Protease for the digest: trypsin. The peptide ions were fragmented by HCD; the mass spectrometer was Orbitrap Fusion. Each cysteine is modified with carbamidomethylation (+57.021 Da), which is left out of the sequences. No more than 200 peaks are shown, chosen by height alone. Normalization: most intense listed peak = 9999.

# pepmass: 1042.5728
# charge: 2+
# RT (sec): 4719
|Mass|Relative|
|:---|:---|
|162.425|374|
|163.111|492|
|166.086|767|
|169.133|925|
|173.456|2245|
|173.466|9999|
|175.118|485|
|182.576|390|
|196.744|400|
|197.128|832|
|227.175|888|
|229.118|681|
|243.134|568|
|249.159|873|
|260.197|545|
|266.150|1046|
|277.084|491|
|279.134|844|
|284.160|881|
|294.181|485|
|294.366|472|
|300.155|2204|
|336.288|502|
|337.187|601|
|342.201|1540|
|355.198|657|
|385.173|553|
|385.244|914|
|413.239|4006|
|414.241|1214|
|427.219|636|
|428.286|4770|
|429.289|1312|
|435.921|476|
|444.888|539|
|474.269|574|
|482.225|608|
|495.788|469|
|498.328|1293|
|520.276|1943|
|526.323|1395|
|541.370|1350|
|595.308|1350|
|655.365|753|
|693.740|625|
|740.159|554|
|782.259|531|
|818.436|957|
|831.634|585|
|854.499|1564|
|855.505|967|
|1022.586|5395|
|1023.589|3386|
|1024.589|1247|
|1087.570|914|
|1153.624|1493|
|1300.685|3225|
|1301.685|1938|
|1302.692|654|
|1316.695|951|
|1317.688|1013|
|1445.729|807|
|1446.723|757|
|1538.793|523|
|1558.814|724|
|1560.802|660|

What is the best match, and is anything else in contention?
LLDAIIEYMPAPTDIPAIK
Reliability: confident
Other contenders: none in contention

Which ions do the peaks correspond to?
b2 (227.175) | y2 (260.197) | int PAP (266.150) | int LDA (300.155) | b3 (342.201) | int APTD (385.173) | a4 (385.244) | b4 (413.239) | b4 isotope (414.241) | int PTDI (427.219) | y4 (428.286) | y4 isotope (429.289) | int PAPTD (482.225) | a5 (498.328) | b5 (526.323) | y5 (541.370) | int PAPTDI (595.308) | y8 (854.499) | y8 isotope (855.505) | y10 (1022.586) | y10 isotope (1023.589) | y10 2nd isotope (1024.589) | y11 (1153.624) | y12 (1316.695) | y12 isotope (1317.688) | y13 (1445.729) | y13 isotope (1446.723) | y14 (1558.814)

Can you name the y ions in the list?
y2, y4, y5, y8, y10, y11, y12, y13 and y14.

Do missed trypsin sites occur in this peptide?
No missed cleavages.